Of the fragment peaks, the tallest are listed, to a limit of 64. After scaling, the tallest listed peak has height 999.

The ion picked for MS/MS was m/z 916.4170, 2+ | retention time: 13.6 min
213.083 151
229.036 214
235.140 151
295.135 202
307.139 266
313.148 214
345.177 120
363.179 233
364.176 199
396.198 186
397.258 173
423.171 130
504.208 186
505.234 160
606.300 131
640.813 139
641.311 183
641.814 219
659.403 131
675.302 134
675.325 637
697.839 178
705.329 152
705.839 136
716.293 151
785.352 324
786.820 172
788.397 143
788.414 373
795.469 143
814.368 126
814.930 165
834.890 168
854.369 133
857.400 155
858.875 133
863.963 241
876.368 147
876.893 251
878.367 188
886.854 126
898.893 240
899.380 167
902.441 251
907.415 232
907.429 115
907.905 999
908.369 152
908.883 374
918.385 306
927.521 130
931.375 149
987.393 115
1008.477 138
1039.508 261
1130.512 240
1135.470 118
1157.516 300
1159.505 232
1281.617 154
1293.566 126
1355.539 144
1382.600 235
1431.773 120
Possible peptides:
- YVC[+57.0215]EGPSHGGLPGASSEK (prob. 0.99)
Modified residues: carbamidomethylation on C3; Molecular formula: C77H118N22O28S; Calculated monoisotopic mass: 1830.8207 Da; Precursor mass error: -0.7 ppm; Source protein: Nuclear factor NF-kappa-B p105 subunit (Nfkb1, P25799); Protein's organism: Mus musculus; Precursor neutral mass: 1830.819 Da
Identified fragments:
mz,ion
235.140,a2
313.148,int(PGAS)
345.177,y3-H2O
423.171,b3
640.813,y14 2+
641.311,y14 2+ isotope
641.814,y14 2+ 2nd isotope
675.325,y7
705.329,y15 2+
785.352,y16 2+
788.414,y8
834.890,y17 2+
902.441,y10
907.415,prec-H2O 2+
907.905,prec-NH3 2+
987.393,b9
1039.508,y11
1157.516,b11
1293.566,b13-H2O
1382.600,b14

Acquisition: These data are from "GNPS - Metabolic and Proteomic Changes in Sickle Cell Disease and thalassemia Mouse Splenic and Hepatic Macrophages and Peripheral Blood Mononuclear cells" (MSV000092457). The biological material was derived from Mus musculus. Conditions of this sample: material: spleen macrophages; health: beta-thalassemia; genotype: Hbbth3/+ (heterozygous beta1/beta2 globin deletion). enzyme=trypsin. For these measurements the instrument was timsTOF Pro 2.